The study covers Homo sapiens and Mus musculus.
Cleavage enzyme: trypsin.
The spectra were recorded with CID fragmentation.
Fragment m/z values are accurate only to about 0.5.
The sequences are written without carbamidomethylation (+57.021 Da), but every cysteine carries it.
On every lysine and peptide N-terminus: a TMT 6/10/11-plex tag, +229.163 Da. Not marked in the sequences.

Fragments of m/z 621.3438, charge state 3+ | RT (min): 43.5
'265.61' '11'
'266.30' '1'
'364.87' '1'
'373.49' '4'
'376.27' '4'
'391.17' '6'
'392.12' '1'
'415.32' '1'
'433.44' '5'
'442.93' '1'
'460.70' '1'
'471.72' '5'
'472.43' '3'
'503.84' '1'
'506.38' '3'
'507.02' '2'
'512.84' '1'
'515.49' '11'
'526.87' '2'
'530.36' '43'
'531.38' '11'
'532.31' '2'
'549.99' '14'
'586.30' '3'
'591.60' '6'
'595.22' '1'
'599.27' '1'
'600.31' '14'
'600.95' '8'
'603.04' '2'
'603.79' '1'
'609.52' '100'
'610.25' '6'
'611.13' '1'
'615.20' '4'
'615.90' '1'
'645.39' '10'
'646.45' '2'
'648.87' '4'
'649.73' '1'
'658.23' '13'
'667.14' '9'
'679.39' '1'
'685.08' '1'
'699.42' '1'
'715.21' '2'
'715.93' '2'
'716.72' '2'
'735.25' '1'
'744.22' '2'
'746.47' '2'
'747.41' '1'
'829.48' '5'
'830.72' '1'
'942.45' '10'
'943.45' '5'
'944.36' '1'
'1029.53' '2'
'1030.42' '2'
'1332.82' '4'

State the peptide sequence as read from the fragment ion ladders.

The precursor appears at m/z 621.3438 with charge 3+; its neutral mass is 1861.010 Da.

y series, reading in from the C-terminus, initial value water plus a proton (19.018):
y1 376.27: +357.25 = K(+229.16)
y2 433.44: +57.17 = G
y3 530.36: +96.92 = P
y4 645.39: +115.03 = D
y5 746.47: +101.08 = T
Going from the last y ion to the whole peptide (MH+): 1115.55 = a gap that this step does not resolve

Starting from a proton (1.007), the b series reads from the N-terminus:
b 829.48: +828.47 = a gap that this step does not resolve
b 942.45: +112.97 = L/I
b 1029.53: +87.08 = S
b 1332.82: +303.29 = a gap that may be F + R, or M(+15.99) + R (this step gives no order)
End of the b ladder to MH+ - H2O: 511.19 = a gap that this step does not resolve

Across the two ladders, b 1029.53 to the complement of y 746.47: 87.02 = S

The steps fix <gap 828.47>LSSTDPGK, where a mass stands for residues that they leave open. L = Leu or Ile.

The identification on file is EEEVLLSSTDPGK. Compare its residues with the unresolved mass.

(+229.16)-EEEVL accounts for the 828.47 gap (calc. 828.443).
Its calculated mass is 1861.009 Da, and the precursor gives 1861.010.

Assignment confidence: confident
Fragment annotation: 376.27 y1, 433.44 y2, 530.36 y3, 265.61 y3²⁺, 645.39 y4, 746.47 y5, 829.48 b5, 942.45 b6, 471.72 b6²⁺, 1029.53 b7, 515.49 b7²⁺, 609.52 b9²⁺, 1332.82 b10, 667.14 b10²⁺, 506.38 b7-H2O²⁺, 549.99 b8-H2O²⁺, 600.31 b9-H2O²⁺ or b3-NH3, 658.23 b10-H2O²⁺ or b10-NH3²⁺, 531.38 y3 iso1, 646.45 y4 iso1, 747.41 y5 iso1, 943.45 b6 iso1